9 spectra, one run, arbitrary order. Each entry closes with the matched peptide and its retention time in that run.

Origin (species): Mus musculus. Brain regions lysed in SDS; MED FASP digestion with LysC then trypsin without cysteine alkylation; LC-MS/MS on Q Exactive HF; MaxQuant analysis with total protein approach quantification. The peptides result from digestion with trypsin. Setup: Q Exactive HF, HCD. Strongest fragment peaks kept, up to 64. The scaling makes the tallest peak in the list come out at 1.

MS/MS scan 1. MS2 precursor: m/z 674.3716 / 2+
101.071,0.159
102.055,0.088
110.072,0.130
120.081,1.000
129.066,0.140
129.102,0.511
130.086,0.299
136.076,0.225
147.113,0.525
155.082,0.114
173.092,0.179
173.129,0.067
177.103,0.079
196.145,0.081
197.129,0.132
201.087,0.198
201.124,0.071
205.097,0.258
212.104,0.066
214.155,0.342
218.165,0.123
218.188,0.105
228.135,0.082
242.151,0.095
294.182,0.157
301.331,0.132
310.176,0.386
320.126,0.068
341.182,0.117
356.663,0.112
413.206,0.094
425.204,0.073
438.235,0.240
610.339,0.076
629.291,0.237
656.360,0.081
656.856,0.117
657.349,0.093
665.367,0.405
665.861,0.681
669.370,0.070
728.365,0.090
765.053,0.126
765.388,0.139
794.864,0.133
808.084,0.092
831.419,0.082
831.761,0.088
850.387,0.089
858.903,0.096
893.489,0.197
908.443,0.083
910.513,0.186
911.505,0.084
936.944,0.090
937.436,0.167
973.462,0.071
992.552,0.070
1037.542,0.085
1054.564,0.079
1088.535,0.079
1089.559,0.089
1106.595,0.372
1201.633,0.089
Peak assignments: y1 at 147.113, y2 at 294.182, y4 at 438.235, y8 at 893.489, y9 at 992.552, y10 at 1106.595, y11++ at 610.339, b2 at 242.151, b8 at 910.513, b10 at 1054.564, b11 at 1201.633, y1-H2O at 129.102, y1-NH3 at 130.086, y10-NH3 at 1089.559, b10-NH3 at 1037.542, a1 at 101.071, a2 at 214.155, precursor-H2O++ at 665.367, precursor-NH3++ at 665.861, int IN at 228.135, imm. F at 120.081
Leading candidate: QINVARLDGSFK
Match probability: 99%
Likely co-fragmented peptide: FGVQSERQDSSAVGFDYK [z=3] - b2 at 205.097, y2 at 310.176, y3 at 425.204, y5 at 629.291, y6 at 728.365, y9 at 973.462
Eluted at 57.6 min

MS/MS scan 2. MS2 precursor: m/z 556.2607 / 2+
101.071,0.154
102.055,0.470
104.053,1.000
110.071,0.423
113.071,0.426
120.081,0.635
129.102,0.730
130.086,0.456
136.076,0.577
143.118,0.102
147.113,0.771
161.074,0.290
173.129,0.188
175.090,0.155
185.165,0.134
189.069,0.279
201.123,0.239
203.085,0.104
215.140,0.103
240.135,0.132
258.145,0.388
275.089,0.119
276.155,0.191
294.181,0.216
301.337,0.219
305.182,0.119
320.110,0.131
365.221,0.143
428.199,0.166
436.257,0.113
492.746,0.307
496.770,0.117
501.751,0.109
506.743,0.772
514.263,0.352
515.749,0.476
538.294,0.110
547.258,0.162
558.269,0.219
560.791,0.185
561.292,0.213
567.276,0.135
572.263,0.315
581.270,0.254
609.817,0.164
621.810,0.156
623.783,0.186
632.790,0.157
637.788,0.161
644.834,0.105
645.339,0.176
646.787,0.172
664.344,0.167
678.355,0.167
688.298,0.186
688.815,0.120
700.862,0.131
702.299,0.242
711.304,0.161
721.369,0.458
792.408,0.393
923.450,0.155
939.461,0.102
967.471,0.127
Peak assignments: y1 at 147.113, y2 at 294.181, y3 at 365.221, y4 at 436.257, y6 at 664.344, y7 at 721.369, y8 at 792.408, y9 at 923.450, b2 at 189.069, b3 at 320.110, y1-H2O at 129.102, y1-NH3 at 130.086, a2 at 161.074, precursor-H2O++ at 547.258, imm. M at 104.053, imm. F at 120.081
Leading candidate: GMMAGPMAAFK
Match probability: 99%
Eluted at 73.2 min

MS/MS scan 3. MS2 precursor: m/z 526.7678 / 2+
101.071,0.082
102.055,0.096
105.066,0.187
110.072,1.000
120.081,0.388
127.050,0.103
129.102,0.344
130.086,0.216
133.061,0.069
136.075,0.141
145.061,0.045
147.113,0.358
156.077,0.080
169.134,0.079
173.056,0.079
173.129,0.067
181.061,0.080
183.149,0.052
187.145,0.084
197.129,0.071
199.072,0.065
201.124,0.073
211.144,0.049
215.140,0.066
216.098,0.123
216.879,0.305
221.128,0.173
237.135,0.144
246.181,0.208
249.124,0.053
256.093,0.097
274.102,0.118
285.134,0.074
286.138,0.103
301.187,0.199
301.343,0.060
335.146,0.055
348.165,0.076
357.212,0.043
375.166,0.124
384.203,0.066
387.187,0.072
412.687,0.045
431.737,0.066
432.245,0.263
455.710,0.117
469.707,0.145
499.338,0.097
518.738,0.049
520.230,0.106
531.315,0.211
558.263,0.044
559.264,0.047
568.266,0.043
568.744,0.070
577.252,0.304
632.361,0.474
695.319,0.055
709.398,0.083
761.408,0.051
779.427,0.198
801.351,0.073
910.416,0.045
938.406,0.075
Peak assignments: y1 at 147.113, y2 at 246.181, y4 at 432.245, y5 at 531.315, y6 at 632.361, y7 at 779.427, b2 at 173.056, b3 at 274.102, y1-H2O at 129.102, y1-NH3 at 130.086, y3-H2O at 357.212, y8-H2O++ at 431.737, b3-H2O at 256.093, a2 at 145.061, int VGE at 286.138, int TVGE at 387.187, imm. E at 102.055, imm. F at 120.081
Leading candidate: GDTFTVGEVK
Match probability: 99%
Eluted at 49.3 min

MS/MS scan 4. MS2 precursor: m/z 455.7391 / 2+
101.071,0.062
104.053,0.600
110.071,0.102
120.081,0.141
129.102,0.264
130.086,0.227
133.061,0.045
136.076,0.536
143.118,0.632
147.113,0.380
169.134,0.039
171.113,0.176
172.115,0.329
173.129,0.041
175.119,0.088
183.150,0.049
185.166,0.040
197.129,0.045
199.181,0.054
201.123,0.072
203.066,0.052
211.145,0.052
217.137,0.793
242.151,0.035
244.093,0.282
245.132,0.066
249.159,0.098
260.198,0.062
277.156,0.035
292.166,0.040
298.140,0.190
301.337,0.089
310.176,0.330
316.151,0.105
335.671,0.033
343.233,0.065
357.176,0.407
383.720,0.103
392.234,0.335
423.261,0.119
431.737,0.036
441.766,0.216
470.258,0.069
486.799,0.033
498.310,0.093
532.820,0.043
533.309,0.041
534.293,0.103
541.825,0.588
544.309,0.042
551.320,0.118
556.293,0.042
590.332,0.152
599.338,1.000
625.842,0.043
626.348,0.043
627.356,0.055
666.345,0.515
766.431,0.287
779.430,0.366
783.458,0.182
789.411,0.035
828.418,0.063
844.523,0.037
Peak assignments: y1 at 147.113, y2 at 310.176, y3 at 423.261, y4 at 551.320, y5 at 666.345, y6 at 779.430, b2 at 245.132, y1-H2O at 129.102, y1-NH3 at 130.086, y2-H2O at 292.166, y4-H2O at 533.309, y4-NH3 at 534.293, a2 at 217.137, int LDQ at 357.176, int LDQL at 470.258, imm. Q at 101.071, imm. M at 104.053, imm. Y at 136.076
Leading candidate: MLDQLYK
Match probability: 99%
Eluted at 53.5 min

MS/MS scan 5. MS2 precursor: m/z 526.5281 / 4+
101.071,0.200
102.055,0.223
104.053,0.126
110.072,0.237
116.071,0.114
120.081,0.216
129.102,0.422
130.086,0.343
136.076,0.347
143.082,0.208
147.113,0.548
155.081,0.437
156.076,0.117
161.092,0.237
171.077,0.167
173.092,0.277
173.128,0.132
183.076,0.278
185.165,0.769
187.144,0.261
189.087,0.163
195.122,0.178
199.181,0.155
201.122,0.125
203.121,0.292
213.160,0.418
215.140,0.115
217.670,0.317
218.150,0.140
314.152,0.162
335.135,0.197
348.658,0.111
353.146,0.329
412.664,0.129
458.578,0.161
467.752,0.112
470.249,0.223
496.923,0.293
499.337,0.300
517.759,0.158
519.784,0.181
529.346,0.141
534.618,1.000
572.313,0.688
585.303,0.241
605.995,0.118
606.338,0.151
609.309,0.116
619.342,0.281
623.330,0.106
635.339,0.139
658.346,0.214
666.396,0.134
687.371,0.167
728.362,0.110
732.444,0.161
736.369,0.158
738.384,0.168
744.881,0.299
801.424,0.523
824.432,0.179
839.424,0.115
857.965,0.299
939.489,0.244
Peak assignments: y1 at 147.113, y3++ at 161.092, y7 at 824.432, y12++ at 687.371, y12+++ at 458.578, y13++ at 744.881, y13+++ at 496.923, y14++ at 801.424, y14+++ at 534.618, y15++ at 857.965, y15+++ at 572.313, y16+++ at 605.995, y1-H2O at 129.102, y1-NH3 at 130.086, y13-NH3++ at 736.369, b2-H2O at 183.076, a1 at 102.055, a2 at 173.092, imm. Q at 101.071, imm. F at 120.081
Leading candidate: EASTLIDRPAPQFERASSK
Match probability: 99%
Eluted at 48.5 min

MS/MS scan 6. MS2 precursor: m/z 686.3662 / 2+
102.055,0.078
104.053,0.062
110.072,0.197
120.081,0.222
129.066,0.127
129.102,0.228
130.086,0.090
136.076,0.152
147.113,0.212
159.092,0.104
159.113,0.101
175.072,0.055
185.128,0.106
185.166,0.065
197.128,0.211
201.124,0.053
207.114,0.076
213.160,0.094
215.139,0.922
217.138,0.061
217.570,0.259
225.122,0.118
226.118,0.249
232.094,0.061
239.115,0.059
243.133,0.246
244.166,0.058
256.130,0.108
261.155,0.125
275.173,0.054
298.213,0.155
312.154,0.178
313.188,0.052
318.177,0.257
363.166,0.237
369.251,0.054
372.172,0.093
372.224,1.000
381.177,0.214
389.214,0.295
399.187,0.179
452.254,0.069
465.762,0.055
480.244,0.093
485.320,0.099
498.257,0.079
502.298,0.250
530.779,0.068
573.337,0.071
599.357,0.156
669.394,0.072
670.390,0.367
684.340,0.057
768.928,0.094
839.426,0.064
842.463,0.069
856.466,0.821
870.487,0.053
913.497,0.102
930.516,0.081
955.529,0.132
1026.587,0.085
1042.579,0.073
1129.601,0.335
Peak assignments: y1 at 147.113, y2 at 275.173, y3 at 372.224, y5 at 599.357, y6 at 670.390, y7 at 856.466, y8 at 955.529, y9 at 1042.579, y10 at 1129.601, b2 at 243.133, y1-H2O at 129.102, y1-NH3 at 130.086, y7-NH3 at 839.426, b2-H2O at 225.122, b3-H2O at 312.154, b4-H2O at 399.187, b5-H2O at 498.257, b6-H2O at 684.340, a1 at 102.055, a2 at 215.139, int SS at 175.072, int IS at 201.124, int PQ at 226.118, imm. W at 159.092
Leading candidate: EISSVWANLPQK
Match probability: 99%
Eluted at 75.8 min

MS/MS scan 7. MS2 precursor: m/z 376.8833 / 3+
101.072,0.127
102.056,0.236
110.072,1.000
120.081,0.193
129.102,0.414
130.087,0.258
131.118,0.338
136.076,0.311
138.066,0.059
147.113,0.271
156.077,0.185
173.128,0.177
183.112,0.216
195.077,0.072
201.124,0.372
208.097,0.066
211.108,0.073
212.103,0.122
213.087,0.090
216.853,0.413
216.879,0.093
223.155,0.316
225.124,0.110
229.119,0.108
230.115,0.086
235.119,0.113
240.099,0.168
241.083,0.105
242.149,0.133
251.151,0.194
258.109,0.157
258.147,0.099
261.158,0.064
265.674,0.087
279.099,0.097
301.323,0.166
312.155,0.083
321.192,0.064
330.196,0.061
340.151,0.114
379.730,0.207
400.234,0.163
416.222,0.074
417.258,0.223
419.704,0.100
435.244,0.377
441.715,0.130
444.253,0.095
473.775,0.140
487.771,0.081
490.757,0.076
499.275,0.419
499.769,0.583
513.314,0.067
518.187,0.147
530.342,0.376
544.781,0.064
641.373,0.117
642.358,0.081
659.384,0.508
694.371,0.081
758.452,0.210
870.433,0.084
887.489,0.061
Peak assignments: y1 at 147.113, y2 at 261.158, y3 at 417.258, y4 at 530.342, y4++ at 265.674, y5 at 659.384, y5++ at 330.196, y6 at 758.452, y6++ at 379.730, y7 at 887.489, y7++ at 444.253, b2 at 242.149, y1-H2O at 129.102, y1-NH3 at 130.087, y3-NH3 at 400.234, y4-NH3 at 513.314, y5-H2O at 641.373, y5-NH3 at 642.358, y5-H2O++ at 321.192, y7-H2O++ at 435.244, y8-H2O++ at 499.275, y8-NH3++ at 499.769, b2-NH3 at 225.124, b6-H2O at 694.371, imm. Q at 101.072, imm. E at 102.056
Leading candidate: LQEVEIRNK
Match probability: 99%
Eluted at 27.4 min

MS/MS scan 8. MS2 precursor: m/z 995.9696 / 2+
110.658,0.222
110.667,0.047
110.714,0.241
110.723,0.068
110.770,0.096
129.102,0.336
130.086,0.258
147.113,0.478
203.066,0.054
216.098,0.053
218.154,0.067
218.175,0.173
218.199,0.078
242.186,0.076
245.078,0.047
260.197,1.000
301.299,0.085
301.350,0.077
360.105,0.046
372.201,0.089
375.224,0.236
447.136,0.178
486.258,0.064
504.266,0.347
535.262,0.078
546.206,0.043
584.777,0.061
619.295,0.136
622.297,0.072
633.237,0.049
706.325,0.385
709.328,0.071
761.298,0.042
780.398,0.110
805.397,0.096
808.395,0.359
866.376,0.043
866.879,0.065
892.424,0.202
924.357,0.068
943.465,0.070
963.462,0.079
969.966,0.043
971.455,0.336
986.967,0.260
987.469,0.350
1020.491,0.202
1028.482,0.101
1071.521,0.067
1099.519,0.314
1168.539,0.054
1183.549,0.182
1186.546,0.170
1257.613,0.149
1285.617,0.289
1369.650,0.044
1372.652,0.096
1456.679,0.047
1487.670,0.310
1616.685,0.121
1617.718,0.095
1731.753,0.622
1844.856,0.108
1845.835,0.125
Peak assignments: y1 at 147.113, y2 at 260.197, y3 at 375.224, y4 at 504.266, y5 at 619.295, y6 at 706.325, y7 at 805.397, y8 at 892.424, y9 at 963.462, y10 at 1020.491, y11 at 1183.549, y13 at 1369.650, y14 at 1456.679, b2 at 216.098, b3 at 372.201, b4 at 535.262, b5 at 622.297, b6 at 709.328, b7 at 808.395, b8 at 971.455, b9 at 1028.482, b10 at 1099.519, b11 at 1186.546, b12 at 1285.617, b13 at 1372.652, b14 at 1487.670, b16 at 1731.753, b16++ at 866.376, y1-H2O at 129.102, y1-NH3 at 130.086, y2-H2O at 242.186, y4-H2O at 486.258, b11-H2O at 1168.539, b11-H2O++ at 584.777, a7 at 780.398, a8 at 943.465, a10 at 1071.521, precursor-H2O++ at 986.967, precursor-NH3++ at 987.469, int SD at 203.066, int DE at 245.078, int DED at 360.105, int SDED at 447.136, b16++ isotope at 866.879
Leading candidate: SQRYSSVYGASVSDEDLK
Match probability: 99%
Eluted at 48.2 min

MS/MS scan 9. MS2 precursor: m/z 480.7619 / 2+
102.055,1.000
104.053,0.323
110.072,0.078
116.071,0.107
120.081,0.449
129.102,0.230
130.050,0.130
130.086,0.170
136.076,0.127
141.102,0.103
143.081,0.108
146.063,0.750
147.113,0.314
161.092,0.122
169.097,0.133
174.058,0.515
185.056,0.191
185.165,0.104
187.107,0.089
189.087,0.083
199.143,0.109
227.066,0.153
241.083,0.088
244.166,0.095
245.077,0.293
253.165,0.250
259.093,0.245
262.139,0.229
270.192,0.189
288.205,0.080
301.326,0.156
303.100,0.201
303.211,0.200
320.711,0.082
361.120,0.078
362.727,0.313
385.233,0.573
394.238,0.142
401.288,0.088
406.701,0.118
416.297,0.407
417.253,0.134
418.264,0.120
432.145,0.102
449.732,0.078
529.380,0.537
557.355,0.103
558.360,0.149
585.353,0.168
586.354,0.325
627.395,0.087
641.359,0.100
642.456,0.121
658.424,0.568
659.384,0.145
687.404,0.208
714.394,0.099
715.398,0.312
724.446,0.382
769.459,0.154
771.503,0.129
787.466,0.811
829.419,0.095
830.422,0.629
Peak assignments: y1 at 147.113, y2 at 303.211, y3 at 416.297, y4 at 529.380, y5 at 658.424, y6 at 787.466, y6++ at 394.238, b1 at 174.058, b2 at 303.100, b3 at 432.145, y1-H2O at 129.102, y1-NH3 at 130.086, y5-H2O++ at 320.711, y6-H2O at 769.459, y6-H2O++ at 385.233, a1 at 146.063, imm. E at 102.055, imm. M at 104.053
Leading candidate: (ac)-MEEILRK
Match probability: 99%
Eluted at 67.7 min